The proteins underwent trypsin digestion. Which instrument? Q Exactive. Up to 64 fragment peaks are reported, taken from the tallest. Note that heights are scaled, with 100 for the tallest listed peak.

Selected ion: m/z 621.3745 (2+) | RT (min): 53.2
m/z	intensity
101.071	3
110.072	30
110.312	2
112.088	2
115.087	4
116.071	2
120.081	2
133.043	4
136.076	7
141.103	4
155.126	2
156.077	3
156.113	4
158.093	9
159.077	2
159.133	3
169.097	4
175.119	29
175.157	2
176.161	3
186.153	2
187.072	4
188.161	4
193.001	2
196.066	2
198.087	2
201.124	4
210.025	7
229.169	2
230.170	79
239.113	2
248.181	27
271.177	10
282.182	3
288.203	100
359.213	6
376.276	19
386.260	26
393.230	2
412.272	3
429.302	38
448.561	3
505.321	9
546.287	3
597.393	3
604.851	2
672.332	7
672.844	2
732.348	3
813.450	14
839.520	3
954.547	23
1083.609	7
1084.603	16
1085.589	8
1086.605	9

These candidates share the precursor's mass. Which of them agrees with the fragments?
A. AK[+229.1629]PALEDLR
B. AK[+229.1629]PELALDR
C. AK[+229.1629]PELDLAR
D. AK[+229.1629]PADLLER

A (AK[+229.1629]PALEDLR).

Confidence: 0.99
Annotated peaks: 175.119: y1, 288.203: y2, 813.450: y7, 429.302: b2, 597.393: b4, 839.520: b6, 954.547: b7, 158.093: y1-17, 271.177: y2-17, 412.272: b2-17, 282.182: internal PAL, 112.088: imm R-17, 230.170: whole tag